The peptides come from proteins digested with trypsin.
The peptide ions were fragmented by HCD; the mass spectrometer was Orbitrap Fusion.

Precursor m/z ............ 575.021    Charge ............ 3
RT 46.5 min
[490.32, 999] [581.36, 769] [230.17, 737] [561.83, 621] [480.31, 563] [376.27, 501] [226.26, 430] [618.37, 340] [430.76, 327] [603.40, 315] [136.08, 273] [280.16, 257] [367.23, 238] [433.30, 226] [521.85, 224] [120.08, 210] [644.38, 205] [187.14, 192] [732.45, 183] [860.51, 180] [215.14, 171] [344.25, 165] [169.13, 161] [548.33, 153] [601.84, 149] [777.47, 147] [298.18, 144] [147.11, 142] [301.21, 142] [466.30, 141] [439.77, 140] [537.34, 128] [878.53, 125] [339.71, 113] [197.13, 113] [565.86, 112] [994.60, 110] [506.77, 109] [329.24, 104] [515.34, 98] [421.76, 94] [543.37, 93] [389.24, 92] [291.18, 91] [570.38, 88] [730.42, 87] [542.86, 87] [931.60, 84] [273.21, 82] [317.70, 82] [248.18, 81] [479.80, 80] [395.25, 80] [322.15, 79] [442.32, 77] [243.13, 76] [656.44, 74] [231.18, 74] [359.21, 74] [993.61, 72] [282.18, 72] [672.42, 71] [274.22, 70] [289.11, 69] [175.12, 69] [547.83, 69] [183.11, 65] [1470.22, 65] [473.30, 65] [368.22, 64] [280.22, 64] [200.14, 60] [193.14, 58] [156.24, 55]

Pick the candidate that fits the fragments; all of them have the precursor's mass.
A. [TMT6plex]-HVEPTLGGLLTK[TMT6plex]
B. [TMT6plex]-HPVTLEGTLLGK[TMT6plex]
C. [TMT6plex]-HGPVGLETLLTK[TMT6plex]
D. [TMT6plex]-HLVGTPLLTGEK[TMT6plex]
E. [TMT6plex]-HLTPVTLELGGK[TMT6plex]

E, namely [TMT6plex]-HLTPVTLELGGK[TMT6plex]. A count of matched b and y ions gives 4 for A, 6 for B, 2 for C, 4 for D and 14 for E.

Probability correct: 99%
Assignments: 376.27 is y1; 433.30 is y2; 490.32 is y3; 603.40 is y4; 732.45 is y5; 367.23 is b1; 480.31 is b2; 581.36 is b3; 291.18 is b3^2; 339.71 is b4^2; 777.47 is b5; 389.24 is b5^2; 878.53 is b6; 439.77 is b6^2; 473.30 is y3-NH3; 282.18 is b3-H2O^2; 860.51 is b6-H2O; 430.76 is b6-H2O^2; 280.16 is internal TPV-H2O; 298.18 is internal TPV; 230.17 is cleaved tag